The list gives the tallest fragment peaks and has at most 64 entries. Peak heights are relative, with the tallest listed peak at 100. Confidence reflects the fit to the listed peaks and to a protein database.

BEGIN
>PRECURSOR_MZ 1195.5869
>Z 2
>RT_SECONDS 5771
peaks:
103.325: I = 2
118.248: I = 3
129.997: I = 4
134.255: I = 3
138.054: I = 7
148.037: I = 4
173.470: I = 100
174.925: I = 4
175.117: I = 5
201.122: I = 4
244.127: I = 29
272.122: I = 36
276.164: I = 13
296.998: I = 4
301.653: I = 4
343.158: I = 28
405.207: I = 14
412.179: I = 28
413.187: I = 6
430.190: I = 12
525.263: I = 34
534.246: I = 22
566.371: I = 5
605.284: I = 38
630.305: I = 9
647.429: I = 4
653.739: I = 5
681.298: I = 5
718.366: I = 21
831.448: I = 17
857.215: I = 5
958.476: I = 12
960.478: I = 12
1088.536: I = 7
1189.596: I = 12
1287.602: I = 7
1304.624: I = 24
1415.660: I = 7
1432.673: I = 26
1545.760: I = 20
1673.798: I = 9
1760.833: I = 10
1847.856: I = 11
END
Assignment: [Carbamidomethyl]-DVASLSSQLQDTQELLAEETR
ID confidence: 0.65
Other possibilities: D[Carbamidomethyl]VASLSSQLQDTQELLAEETR, probability 0.05
The peaks do not settle the modification site.
Interpreted peaks for the leading candidate: 175.12 = y1, 276.16 = y2, 405.21 = y3, 534.25 = y4, 605.28 = y5, 718.37 = y6, 831.45 = y7, 1189.60 = y10, 1304.62 = y11, 1432.67 = y12, 1545.76 = y13, 272.12 = b2, 343.16 = b3, 430.19 = b4, 630.31 = b6, 958.48 = b9, 1287.60 = y11-NH3, 1415.66 = y12-NH3, 412.18 = b4-H2O, 525.26 = b5-H2O, 244.13 = a2, 201.12 = internal SL

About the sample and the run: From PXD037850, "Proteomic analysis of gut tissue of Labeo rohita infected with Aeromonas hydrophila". Sample species: Labeo rohita. Sample details: material: intestine tissue; treatment: vehicle (PBS injection); time: 48 hours post infection. Digestion protease: trypsin. Tandem mass spectra were obtained on Orbitrap Fusion by means of HCD fragmentation.